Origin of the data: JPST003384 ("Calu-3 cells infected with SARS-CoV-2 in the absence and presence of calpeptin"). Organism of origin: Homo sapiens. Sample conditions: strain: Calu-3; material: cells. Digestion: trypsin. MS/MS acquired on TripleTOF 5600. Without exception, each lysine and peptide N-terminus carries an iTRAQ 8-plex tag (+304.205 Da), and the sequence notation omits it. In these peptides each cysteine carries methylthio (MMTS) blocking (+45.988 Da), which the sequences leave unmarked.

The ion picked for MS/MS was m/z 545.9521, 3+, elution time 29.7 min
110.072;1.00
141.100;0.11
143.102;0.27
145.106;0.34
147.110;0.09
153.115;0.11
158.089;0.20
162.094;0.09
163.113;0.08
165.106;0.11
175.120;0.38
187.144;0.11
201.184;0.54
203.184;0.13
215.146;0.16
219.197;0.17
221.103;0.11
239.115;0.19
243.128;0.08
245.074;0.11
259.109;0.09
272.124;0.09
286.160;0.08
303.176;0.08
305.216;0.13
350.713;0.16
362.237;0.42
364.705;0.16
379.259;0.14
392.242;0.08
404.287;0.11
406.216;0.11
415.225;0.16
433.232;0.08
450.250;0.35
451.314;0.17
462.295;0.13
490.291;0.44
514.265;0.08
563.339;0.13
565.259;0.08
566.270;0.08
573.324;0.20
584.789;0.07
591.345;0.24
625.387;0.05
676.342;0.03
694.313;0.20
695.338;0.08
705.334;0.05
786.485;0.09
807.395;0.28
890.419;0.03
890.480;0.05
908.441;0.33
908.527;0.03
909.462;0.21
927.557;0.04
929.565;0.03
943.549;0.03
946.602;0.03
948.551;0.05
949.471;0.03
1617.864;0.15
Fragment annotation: {"y1 +R": 175.12, "y2 +Q": 303.18, "y3 +F": 450.25, "y5 +ED": 694.31, "y6 +L": 807.40, "y7 +T": 908.44, "b1 +G": 362.24, "b2 +Q": 490.29, "b3 +T": 591.35, "b4^2+ +H": 364.71, "b5^2+ +T": 415.23, "y1-NH3": 158.09, "y7-H2O": 890.42, "y9-NH3^2+": 565.26, "b3-H2O": 573.32, "b5-H2O^2+": 406.22, "b8-H2O^2+": 584.79, "a2": 462.30, "a3": 563.34, "int(TH-H2O)": 221.10, "int(TH)": 239.12, "H immonium": 110.07}
Interpretation: GQTHTLEDFQR
Assignment confidence: 99%
Precursor mass error: +1.5 ppm | Explained intensity: 53% | From protein: 3-hydroxyacyl-CoA dehydrogenase type-2 (HSD17B10, Q99714) | Neutral mass: 1634.834 Da | Order not shown by the fragments: E7-D8